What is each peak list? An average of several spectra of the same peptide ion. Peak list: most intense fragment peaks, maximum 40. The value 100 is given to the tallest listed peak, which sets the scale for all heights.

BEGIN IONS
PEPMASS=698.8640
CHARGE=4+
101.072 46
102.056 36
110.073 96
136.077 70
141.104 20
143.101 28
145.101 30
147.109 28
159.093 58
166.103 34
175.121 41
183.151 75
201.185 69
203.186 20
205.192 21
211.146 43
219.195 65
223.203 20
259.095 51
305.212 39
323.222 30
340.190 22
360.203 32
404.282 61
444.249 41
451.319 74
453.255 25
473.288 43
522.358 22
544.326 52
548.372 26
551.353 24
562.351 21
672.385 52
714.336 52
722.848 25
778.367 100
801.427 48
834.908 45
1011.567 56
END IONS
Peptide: [+304.2054]-VFFTC[+57.0215]DSHEQLLPLEQAINAR
Match probability: 99%
Mods: an iTRAQ 8-plex tag on the N-terminus and carbamidomethylation on C5
Elemental formula: C117[13C]7H194N33[15N]O37S
Calculated monoisotopic mass: 2791.4270 Da
Protein match: Pyridoxal phosphate phosphatase YigL (yigL, P27848)
Residues the ladder does not order: F3-E9, P13-L14, N19-A20
Annotated peaks: immonium Q 101.072 | immonium E 102.056 | immonium H 110.073 | y1 175.121 | internal-LP-CO 183.151 | internal-LP 211.146 | whole tag 305.212 | internal-PLE 340.190 | y3 360.203 | b1 404.282 | y4 473.288 | y5 544.326 | b2 551.353 | y6 672.385 | b9 2+ 714.336 | b10 2+ 778.367 | y7 801.427 | b11 2+ 834.908 | y9 1011.567

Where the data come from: Sample species: Escherichia coli. Tandem mass spectra were obtained by HCD.